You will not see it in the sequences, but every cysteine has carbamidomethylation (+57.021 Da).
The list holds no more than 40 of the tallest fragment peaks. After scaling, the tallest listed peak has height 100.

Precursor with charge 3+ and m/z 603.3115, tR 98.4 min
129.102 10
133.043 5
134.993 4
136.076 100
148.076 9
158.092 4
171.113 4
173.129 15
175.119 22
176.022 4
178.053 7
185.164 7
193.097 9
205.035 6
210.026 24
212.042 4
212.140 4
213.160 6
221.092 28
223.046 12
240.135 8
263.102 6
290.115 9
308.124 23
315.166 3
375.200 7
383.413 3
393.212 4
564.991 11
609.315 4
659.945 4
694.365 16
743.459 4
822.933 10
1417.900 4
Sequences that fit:
1) YGSLGLTEEDEALRVR [90%]
Elemental formula: C77H126N22O28 | Calculated monoisotopic mass: 1806.9112 Da | Cleavages seen: 7 of 15 | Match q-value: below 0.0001 | Species: Leishmania tarentolae | Neutral mass: 1806.913 Da
Fragment ions:
136.076	imm Y
158.092	y1-17
171.113	int. LG
175.119	y1
193.097	a2
221.092	b2
290.115	b3-18
308.124	b3
315.166	int. GSLG
609.315	y10^2
694.365	y12^2
743.459	y6
822.933	y15^2

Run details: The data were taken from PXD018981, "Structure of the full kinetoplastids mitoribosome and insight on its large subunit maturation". The study's record names Leishmania tarentolae and Trypanosoma cruzi cruzi. Peptides were generated by digestion with trypsin. Instrument = Q Exactive; fragmentation = HCD.